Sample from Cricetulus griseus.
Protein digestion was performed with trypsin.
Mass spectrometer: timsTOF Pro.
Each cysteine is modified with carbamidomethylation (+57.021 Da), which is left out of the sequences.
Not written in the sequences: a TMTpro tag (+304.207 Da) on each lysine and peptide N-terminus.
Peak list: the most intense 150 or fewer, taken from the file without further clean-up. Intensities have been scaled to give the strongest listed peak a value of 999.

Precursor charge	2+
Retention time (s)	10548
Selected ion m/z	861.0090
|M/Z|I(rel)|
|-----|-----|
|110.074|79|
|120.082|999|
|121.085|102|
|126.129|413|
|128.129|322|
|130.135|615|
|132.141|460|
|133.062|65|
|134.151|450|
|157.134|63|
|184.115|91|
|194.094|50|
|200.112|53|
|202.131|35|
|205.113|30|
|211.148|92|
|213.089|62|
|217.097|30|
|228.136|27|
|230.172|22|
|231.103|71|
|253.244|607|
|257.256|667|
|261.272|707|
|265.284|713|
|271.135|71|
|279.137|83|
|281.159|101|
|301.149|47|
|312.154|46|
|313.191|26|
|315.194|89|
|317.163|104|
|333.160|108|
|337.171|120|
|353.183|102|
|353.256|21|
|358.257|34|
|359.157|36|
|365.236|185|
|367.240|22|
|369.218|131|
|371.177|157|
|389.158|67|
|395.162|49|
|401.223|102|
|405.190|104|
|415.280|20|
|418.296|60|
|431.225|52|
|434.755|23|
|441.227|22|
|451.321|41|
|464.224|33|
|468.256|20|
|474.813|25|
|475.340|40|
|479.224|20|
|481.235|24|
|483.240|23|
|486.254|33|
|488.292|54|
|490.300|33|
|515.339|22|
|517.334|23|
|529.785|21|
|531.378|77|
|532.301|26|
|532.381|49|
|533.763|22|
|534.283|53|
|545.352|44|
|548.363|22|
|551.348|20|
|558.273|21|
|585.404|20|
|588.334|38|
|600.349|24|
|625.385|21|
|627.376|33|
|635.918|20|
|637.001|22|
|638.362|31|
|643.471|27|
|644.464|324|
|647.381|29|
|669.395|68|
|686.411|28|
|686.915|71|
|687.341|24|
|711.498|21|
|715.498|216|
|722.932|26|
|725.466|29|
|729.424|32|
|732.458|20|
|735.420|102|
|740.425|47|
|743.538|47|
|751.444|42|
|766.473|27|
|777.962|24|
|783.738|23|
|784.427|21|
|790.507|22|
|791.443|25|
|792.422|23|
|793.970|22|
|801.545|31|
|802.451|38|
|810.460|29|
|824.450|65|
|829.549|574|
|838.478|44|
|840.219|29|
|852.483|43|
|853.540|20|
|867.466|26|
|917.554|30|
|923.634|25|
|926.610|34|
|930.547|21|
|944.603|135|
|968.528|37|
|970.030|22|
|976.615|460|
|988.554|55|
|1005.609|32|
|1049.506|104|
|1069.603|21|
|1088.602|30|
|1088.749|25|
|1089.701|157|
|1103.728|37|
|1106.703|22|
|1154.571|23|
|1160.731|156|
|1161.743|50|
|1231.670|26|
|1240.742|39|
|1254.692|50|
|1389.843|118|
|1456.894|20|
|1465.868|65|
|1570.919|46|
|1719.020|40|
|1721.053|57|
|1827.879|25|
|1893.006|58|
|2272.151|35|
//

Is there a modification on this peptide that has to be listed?
Negative.

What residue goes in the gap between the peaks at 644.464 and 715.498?
Gap 71.034: alanine (A), residue mass 71.037.

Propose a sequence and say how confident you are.
ILLANFLAQTEAL
How sure: 0.99

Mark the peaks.
418.296 b1, 531.378 b2, 644.464 b3, 715.498 b4, 829.549 b5, 976.615 b6, 1089.701 b7, 1160.731 b8, 1389.843 b10, 801.545 a5, 852.483 p-NH3^2, 301.149 internal AQT, 359.157 internal QTE, 120.082 Imm-F, 126.129 reporter ion, 128.129 reporter ion, 130.135 reporter ion, 132.141 reporter ion, 134.151 reporter ion, 121.085 Imm-F+i, 532.381 b2+i, 1161.743 b8+i

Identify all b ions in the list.
b1, b2, b3, b4, b5, b6, b7, b8 and b10.

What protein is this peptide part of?
Glucose-6-phosphate isomerase (GPI, P50309), residues 424 to 436 (other genes whose proteins hold it: 1).

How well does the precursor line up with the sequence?
The theoretical m/z is 861.0121, which gives an error of -3.6 ppm.

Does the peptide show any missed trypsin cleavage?
Missed cleavages: none.